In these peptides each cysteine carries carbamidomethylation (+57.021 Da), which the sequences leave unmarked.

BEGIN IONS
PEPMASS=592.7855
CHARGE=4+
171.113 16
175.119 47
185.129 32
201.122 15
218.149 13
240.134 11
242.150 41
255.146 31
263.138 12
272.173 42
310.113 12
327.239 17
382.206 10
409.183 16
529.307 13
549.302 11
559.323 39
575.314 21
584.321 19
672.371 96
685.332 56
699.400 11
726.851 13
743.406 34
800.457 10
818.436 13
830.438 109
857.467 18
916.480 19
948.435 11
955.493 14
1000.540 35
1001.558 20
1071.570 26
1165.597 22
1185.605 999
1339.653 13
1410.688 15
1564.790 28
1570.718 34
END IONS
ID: GHDVLYICATDEHGTPAELAAK
How sure: highly likely
Next best: none in contention
Modified residues: only the fixed ones
Mass error: -1.5 ppm
Matched intensity: 11%
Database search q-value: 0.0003
Protein match: Methionine--tRNA ligase (metG, A0ABY3Z3T8)
Location: 40-61
Measured neutral mass: 2367.113 Da
Stretches of unproven order: G1-D3, L5-Y6, T10-H13, P16-A20, A21-K22
Assignments:
218.149 y2
699.400 y7
800.457 y8
857.467 y9
1339.653 y13
1410.688 y14
1570.718 y15
310.113 b3
409.183 b4
685.332 b6
201.122 y2-NH3

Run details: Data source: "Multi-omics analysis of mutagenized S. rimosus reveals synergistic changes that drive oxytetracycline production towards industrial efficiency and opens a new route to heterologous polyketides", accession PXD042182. Organism: Streptomyces rimosus subsp. rimosus. Experimental condition: material: cells. Digest: trypsin. The measurements were made on Q Exactive HF. Processing: isotope clusters collapsed and converted to charge 1; other peaks left as measured.